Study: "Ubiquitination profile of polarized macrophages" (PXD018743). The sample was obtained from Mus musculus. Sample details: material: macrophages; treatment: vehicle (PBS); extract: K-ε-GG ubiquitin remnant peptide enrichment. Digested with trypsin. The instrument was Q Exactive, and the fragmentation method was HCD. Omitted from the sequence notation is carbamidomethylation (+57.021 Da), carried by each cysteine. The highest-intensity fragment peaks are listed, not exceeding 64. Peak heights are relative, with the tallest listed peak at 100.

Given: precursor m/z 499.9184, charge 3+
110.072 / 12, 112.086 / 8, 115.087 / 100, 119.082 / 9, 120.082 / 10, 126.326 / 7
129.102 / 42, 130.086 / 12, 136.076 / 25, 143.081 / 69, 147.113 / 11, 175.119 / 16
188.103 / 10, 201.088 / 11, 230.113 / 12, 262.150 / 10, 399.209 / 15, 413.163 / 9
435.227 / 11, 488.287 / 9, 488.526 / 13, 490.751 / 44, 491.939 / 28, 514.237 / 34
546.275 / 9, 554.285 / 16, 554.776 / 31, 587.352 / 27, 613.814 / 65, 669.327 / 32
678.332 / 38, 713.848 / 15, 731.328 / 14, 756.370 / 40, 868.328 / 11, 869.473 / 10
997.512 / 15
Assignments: 175.119 y(1) +R | 262.150 y(2) +S | 399.209 y(3) +H | 514.237 y(4) +D | 756.370 y(5) +K[GG] | 435.227 y(6)^2 +L | 997.512 y(7) +Q | 613.814 y(9)^2 +TQ | 678.332 y(10)^2 +E | 713.848 y(11)^2 +A | 143.081 b(2) +AA | 490.751 y(7)-NH3^2 | 554.285 y(8)-H2O^2 | 554.776 y(8)-NH3^2 | 669.327 y(10)-H2O^2 | 115.087 a(2) | 201.088 internal-AE | 230.113 internal-TQ | 110.072 imm. H | 112.086 imm. R-NH3
Ranking:
#1 AAETQQLK[GG]DHSR	near certain
PTMs: a diglycine remnant of ubiquitin on K8 | Chemical formula: C60H100N22O23 | Precursor error: +0.1 ppm | Matched intensity: 70% | Bond coverage: 10 of 11 | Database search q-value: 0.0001 | Source protein: Solute carrier organic anion transporter family member 4A1 (Slco4a1, Q8K078) | Measured neutral mass: 1496.733 Da | Order taken from the database: T4-Q5